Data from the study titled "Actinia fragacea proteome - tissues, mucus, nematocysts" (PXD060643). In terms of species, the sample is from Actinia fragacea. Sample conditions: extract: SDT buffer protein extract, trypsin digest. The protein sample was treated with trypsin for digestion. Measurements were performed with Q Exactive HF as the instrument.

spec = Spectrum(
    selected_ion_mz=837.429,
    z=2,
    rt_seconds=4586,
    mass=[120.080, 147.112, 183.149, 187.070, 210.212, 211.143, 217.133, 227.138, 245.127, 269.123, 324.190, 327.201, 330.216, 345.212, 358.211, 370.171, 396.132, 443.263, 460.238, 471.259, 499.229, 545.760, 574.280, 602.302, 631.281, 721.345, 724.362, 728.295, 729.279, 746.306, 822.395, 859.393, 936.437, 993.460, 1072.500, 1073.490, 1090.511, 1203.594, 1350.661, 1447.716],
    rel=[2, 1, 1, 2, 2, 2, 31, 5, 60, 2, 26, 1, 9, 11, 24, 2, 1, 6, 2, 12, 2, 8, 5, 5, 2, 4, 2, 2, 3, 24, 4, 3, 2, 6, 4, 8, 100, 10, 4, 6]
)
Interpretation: (ac)-ALPFLPGNTFNDPTK, probability 0.99
Modifications: acetylation on the N-terminus; Formula: C78H116N18O23; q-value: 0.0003; From protein: EF-hand domain-containing protein 1-like (LOC116292135, A0A6P8HRE0); Protein positions: 2-16; Neutral mass: 1672.843 Da; Residues the ladder does not order: A1-L2, P13-T14
Fragment annotation: y10+ 1090.511, PF internal 245.127, PF-CO internal 217.133, b3+ 324.190, LPF internal 358.211, b4+ 471.259, y3+ 345.212, y11+ 1203.594, y10++ 545.760, y10-NH3+ 1073.490, y9+ 993.460, y13+ 1447.716, a4+ 443.263, b2+ 227.138, y5+ 574.280, y11++ 602.302, y12+ 1350.661, y7+ 822.395, y10-H2O+ 1072.500, y6+ 721.345, Imm-F 120.080, LP internal 211.143, PGNTFN internal 631.281, y8+ 936.437, y4+ 460.238, y13++ 724.362, PGN internal 269.123, PGNT internal 370.171, y1+ 147.112, LP-CO internal 183.149, y3-H2O+ 327.201